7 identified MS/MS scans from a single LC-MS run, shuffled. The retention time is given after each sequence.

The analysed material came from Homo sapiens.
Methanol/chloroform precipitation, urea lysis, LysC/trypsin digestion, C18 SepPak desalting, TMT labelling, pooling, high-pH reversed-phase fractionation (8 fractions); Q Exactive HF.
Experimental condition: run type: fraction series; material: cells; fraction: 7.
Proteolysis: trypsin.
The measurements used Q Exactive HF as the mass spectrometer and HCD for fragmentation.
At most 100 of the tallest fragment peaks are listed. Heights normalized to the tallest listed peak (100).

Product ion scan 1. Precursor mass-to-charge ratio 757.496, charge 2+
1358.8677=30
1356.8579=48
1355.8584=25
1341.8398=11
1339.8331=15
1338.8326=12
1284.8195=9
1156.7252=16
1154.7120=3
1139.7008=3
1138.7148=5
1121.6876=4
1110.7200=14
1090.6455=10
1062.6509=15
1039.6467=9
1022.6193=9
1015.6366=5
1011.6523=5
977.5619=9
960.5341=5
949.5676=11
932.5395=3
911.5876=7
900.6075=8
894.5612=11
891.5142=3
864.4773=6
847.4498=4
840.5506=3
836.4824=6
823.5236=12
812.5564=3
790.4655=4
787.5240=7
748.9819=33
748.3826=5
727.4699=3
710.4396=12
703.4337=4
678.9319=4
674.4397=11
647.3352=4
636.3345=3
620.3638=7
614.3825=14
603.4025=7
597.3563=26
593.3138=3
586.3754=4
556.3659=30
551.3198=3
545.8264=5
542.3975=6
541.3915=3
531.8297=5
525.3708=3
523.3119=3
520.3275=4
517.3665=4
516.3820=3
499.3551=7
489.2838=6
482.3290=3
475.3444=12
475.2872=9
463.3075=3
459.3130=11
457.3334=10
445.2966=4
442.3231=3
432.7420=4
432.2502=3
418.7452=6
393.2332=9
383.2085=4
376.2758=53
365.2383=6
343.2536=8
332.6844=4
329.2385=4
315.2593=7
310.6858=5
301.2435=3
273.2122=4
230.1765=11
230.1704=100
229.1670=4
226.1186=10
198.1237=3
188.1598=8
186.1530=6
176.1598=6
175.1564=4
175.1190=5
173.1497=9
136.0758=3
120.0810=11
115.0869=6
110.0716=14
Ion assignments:
376.28 y1 +K[+229.1629]
475.34 y2 +V
603.40 y3 +Q
674.44 y4 +A
787.52 y5 +L
900.61 y6 +I
1015.64 y7 +D
586.38 y8++ +R
343.25 b1 +[+229.1629]-I
499.36 b2 +R
614.38 b3 +D
727.47 b4 +I
840.55 b5 +L
911.59 b6 +A
1039.65 b7 +Q
520.33 b7++
1138.71 b8 +V
457.33 y2-H2O
1154.71 y8-NH3
482.33 b2-NH3
597.36 b3-NH3
710.44 b4-NH3
823.52 b5-NH3
894.56 b6-NH3
1022.62 b7-NH3
1121.69 b8-NH3
315.26 a1
812.56 a5
1011.65 a7
1110.72 a8
748.98 prec-NH3++
230.17 intact tag
First choice: [+229.1629]-IRDILAQVK[+229.1629]
Match confidence: very high, 99%
Retention time: 84.7 min

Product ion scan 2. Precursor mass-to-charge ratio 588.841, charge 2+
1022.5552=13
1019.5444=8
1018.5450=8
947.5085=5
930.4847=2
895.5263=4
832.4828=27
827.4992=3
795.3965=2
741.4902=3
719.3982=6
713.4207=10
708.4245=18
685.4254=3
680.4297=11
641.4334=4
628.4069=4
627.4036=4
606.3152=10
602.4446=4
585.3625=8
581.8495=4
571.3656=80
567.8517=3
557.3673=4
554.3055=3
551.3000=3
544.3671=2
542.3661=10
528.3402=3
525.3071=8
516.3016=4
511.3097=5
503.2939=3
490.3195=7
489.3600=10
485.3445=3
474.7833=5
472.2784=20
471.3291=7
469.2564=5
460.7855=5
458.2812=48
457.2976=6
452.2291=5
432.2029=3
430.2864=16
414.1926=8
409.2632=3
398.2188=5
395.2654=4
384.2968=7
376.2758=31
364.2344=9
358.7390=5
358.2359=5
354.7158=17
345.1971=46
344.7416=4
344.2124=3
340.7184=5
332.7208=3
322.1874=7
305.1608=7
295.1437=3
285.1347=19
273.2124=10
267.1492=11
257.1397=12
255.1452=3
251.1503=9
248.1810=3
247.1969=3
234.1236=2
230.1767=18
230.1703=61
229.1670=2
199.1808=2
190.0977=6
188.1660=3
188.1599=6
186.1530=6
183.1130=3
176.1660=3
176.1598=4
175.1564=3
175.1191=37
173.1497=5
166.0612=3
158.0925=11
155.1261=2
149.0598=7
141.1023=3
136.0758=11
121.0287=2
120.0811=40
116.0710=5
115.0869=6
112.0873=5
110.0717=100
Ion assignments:
175.12 y1 +R
322.19 y2 +F
469.26 y3 +F
606.32 y4 +H
719.40 y5 +I
832.48 y6 +I
345.20 b1 +[+229.1629]-D
458.28 b2 +I
571.37 b3 +I
708.42 b4 +H
354.72 b4++
158.09 y1-NH3
305.16 y2-NH3
452.23 y3-NH3
430.29 a2
680.43 a4
251.15 int(IH)
257.14 int(HF-CO)
267.15 int(FF-CO)
285.13 int(HF)
295.14 int(FF)
364.23 int(IIH)
398.22 int(IHF)
432.20 int(HFF)
110.07 H immonium
112.09 R-NH3 immonium
120.08 F immonium
230.17 intact tag
First choice: [+229.1629]-DIIHFFR
Match confidence: very high, 99%
Retention time: 82.0 min

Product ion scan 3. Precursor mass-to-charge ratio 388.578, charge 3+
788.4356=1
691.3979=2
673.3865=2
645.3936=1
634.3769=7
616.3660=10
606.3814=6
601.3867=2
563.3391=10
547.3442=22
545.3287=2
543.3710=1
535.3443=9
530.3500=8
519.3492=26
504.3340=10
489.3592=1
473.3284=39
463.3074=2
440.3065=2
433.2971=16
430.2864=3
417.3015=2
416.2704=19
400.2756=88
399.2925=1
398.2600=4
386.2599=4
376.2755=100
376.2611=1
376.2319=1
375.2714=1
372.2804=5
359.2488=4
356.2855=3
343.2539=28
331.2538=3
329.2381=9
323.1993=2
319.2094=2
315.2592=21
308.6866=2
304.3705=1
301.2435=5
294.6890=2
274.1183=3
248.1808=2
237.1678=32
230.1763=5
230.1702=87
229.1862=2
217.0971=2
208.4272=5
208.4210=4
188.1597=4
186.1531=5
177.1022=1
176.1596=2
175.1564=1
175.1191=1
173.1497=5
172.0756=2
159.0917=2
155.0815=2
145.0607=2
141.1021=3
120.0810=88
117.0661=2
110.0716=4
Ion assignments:
376.28 y1 +K[+229.1629]
473.33 y2 +P
237.17 y2++
530.35 y3 +G
343.25 b1 +[+229.1629]-I
400.28 b2 +G
547.34 b3 +F
634.38 b4 +S
691.40 b5 +G
359.25 y1-NH3
616.37 b4-H2O
673.39 b5-H2O
315.26 a1
372.28 a2
519.35 a3
606.38 a4
117.07 int(SG-CO)
145.06 int(SG)
155.08 int(GP)
120.08 F immonium
230.17 intact tag
First choice: [+229.1629]-IGFSGPK[+229.1629]
Match confidence: very high, 99%
Retention time: 55.7 min

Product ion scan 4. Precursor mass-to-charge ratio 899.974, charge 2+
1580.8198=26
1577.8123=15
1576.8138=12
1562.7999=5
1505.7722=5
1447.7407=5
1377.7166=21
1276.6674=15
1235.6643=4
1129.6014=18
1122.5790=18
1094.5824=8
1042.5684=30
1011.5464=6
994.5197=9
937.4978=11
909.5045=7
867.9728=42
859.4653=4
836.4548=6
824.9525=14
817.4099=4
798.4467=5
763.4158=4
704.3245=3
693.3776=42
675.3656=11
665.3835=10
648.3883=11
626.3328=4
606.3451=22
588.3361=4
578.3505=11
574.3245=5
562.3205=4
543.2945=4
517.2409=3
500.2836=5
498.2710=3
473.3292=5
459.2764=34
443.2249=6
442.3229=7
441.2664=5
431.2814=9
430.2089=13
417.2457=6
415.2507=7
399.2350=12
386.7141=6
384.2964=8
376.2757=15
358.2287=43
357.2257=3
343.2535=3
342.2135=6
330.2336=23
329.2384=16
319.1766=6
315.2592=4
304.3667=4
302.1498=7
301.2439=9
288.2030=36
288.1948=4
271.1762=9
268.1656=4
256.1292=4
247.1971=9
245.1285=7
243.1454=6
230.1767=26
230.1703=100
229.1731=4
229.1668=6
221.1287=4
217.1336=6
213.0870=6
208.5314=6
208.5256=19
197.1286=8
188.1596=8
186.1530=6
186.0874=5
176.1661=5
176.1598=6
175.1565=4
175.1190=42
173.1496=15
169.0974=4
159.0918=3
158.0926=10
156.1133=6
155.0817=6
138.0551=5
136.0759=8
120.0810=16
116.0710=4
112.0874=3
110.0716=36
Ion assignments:
175.12 y1 +R
288.20 y2 +I
417.25 y3 +E
358.23 b1 +[+229.1629]-Q
459.28 b2 +T
606.35 b3 +F
693.38 b4 +S
937.50 b6 +PF
994.52 b7 +G
1122.58 b8 +Q
1235.66 b9 +I
158.09 y1-NH3
271.18 y2-NH3
399.24 y3-H2O
500.28 y4-CH4SO
798.45 y7-CH4SO
1042.57 y9-CH4SO
1129.60 y10-CH4SO
1276.67 y11-CH4SO
1377.72 y12-CH4SO
441.27 b2-H2O
588.34 b3-H2O
675.37 b4-H2O
1447.74 b11-CH4SO
330.23 a1
431.28 a2
578.35 a3
665.38 a4
909.50 a6
1094.58 a8
867.97 prec-CH4SO++
302.15 int(PFG)
430.21 int(PFGQ)
543.29 int(PFGQI)
112.09 R-NH3 immonium
120.08 F immonium
230.17 intact tag
First choice: [+229.1629]-QTFSPFGQIM[+15.9949]EIR
Match confidence: very high, 99%
Retention time: 96.5 min

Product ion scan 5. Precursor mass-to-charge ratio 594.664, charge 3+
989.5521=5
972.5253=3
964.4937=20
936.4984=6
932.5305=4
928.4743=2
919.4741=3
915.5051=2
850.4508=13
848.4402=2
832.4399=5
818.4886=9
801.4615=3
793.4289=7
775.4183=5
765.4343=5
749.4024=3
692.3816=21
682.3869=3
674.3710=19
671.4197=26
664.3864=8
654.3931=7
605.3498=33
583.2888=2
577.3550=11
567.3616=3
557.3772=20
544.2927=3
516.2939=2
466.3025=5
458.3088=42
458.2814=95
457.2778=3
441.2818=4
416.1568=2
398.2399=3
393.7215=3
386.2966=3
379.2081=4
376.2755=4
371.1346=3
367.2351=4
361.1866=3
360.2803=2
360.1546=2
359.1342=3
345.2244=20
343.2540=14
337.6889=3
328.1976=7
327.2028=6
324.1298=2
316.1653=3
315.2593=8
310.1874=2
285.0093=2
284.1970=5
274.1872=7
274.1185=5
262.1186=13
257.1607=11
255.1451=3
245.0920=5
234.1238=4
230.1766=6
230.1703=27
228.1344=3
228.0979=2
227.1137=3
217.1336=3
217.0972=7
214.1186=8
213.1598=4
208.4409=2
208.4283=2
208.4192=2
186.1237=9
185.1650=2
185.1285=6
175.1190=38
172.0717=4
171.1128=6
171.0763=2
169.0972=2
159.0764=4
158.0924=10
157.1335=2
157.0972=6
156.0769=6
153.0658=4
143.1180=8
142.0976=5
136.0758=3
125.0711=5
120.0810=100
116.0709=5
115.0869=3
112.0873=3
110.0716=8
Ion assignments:
175.12 y1 +R
274.19 y2 +V
345.22 y3 +A
458.31 y4 +L
557.38 y5 +V
671.42 y6 +N
818.49 y7 +F
932.53 y8 +N
989.55 y9 +G
343.25 b1 +[+229.1629]-L
458.28 b2 +D
605.35 b3 +F
692.38 b4 +S
793.43 b5 +T
850.45 b6 +G
964.49 b7 +N
158.09 y1-NH3
257.16 y2-NH3
328.20 y3-NH3
441.28 y4-NH3
654.39 y6-NH3
801.46 y7-NH3
915.51 y8-NH3
972.53 y9-NH3
674.37 b4-H2O
775.42 b5-H2O
832.44 b6-H2O
315.26 a1
577.36 a3
664.39 a4
765.43 a5
936.50 a7
143.12 int(AV-CO)
157.13 int(LA-CO)
159.08 int(TG)
171.11 int(AV)
172.07 int(GN)
185.13 int(LA)
185.17 int(VL-CO)
186.12 int(NV-CO)
213.16 int(VL)
214.12 int(NV)
234.12 int(NF-CO)
262.12 int(NF)
284.20 int(VLA)
327.20 int(NVL)
361.19 int(FNV)
398.24 int(NVLA)
112.09 R-NH3 immonium
120.08 F immonium
230.17 intact tag
First choice: [+229.1629]-LDFSTGNFNVLAVR
Match confidence: very high, 99%
Retention time: 122.7 min

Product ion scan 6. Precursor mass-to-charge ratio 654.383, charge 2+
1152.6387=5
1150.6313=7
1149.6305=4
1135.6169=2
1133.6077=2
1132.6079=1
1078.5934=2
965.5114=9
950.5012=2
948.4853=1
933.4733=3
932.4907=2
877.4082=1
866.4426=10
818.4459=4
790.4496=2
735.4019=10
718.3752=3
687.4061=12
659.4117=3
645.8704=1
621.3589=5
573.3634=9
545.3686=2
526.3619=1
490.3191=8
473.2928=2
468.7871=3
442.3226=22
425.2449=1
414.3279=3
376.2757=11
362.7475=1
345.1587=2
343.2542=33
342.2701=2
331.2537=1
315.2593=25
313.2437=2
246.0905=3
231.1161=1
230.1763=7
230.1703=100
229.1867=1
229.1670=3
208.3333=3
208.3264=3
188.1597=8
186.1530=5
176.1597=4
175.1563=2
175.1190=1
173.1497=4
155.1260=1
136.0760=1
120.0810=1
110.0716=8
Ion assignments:
376.28 y1 +K[+229.1629]
490.32 y2 +N
621.36 y3 +M
735.40 y4 +N
866.44 y5 +M
965.51 y6 +V
343.25 b1 +[+229.1629]-I
442.32 b2 +V
573.36 b3 +M
687.41 b4 +N
818.45 b5 +M
932.49 b6 +N
473.29 y2-NH3
718.38 y4-NH3
948.49 y6-NH3
315.26 a1
414.33 a2
545.37 a3
659.41 a4
790.45 a5
645.87 prec-NH3++
231.12 int(VM)
246.09 int(MN)
345.16 int(VMN)
230.17 intact tag
First choice: [+229.1629]-IVMNMNK[+229.1629]
Match confidence: very high, 99%
Retention time: 63.5 min

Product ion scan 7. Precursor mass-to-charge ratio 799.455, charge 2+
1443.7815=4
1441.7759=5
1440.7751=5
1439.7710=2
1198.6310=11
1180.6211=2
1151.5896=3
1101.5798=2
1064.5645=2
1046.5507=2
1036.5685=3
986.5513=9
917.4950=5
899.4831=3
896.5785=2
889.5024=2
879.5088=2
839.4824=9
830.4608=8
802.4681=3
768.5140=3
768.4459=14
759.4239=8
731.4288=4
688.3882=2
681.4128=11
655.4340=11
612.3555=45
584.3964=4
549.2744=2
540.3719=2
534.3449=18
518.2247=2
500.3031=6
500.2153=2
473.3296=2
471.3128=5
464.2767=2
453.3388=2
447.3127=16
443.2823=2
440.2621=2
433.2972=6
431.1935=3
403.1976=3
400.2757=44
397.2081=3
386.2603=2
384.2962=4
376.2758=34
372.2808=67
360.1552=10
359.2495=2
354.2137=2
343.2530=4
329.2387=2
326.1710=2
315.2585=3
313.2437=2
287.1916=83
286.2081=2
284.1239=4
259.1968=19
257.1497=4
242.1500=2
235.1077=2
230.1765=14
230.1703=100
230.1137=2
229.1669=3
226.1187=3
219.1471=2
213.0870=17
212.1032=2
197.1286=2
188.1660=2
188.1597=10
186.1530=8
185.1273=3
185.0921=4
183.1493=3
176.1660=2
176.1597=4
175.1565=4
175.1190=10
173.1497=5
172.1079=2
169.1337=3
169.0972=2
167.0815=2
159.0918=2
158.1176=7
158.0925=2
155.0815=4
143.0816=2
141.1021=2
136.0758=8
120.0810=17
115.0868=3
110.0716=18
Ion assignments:
376.28 y1 +K[+229.1629]
447.31 y2 +A
534.34 y3 +S
681.41 y4 +F
768.45 y5 +S
839.48 y6 +A
986.55 y7 +F
1101.58 y8 +D
1198.63 y9 +P
287.19 b1 +[+229.1629]-G
400.28 b2 +L
612.36 b4 +PD
759.42 b5 +F
830.46 b6 +A
917.50 b7 +S
1064.56 b8 +F
1151.59 b9 +S
359.25 y1-NH3
1180.62 y9-H2O
899.48 b7-H2O
1046.55 b8-H2O
259.20 a1
372.28 a2
731.43 a5
802.47 a6
889.50 a7
1036.57 a8
185.09 int(PD-CO)
213.09 int(PD)
235.11 int(SF)
326.17 int(LPD)
360.16 int(PDF)
431.19 int(PDFA)
518.22 int(PDFAS)
120.08 F immonium
230.17 intact tag
First choice: [+229.1629]-GLPDFASFSAK[+229.1629]
Match confidence: very high, 99%
Retention time: 104.1 min